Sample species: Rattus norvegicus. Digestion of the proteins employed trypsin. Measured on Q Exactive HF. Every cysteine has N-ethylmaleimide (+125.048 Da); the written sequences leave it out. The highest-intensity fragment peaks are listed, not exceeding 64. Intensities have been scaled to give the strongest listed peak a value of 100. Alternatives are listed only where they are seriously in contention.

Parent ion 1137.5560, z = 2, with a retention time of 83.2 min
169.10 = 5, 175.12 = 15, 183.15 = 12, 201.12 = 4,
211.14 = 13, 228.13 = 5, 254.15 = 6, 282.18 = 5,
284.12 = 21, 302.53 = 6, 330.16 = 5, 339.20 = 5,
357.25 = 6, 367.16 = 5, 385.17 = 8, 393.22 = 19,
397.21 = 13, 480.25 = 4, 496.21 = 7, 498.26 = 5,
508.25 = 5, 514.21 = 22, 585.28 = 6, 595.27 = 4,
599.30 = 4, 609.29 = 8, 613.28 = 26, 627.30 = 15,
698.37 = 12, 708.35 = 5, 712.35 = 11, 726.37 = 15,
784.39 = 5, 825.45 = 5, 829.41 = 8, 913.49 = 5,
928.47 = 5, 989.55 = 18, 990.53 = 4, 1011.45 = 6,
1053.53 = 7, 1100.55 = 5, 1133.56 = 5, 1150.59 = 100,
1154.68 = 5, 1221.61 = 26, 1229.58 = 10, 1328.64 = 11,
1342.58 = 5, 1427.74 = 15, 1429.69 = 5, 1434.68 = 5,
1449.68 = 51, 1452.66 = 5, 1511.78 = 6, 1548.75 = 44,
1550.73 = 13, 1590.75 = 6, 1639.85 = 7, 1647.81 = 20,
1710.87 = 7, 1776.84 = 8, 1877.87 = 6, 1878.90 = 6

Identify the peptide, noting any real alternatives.
LPADTEVVCAPPTAYIDFAR
Probability correct: 99%
Other possibilities: none

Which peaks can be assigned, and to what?
169.10 → int PA
175.12 → y(1)+
183.15 → a(2)+
211.14 → b(2)+
282.18 → b(3)+
284.12 → int PAD
330.16 → int TEV
385.17 → int PADT
393.22 → y(3)+
397.21 → b(4)+
480.25 → b(5)-H2O+
498.26 → b(5)+
508.25 → y(4)+
514.21 → int PADTE
599.30 → a(6)+
609.29 → b(6)-H2O+
613.28 → int PADTEV
627.30 → b(6)+
698.37 → a(7)+
708.35 → b(7)-H2O+
726.37 → b(7)+
784.39 → y(6)+
1053.53 → y(9)+
1133.56 → y(10)-NH3+
1150.59 → y(10)+
1221.61 → y(11)+
1449.68 → y(12)+
1548.75 → y(13)+
1647.81 → y(14)+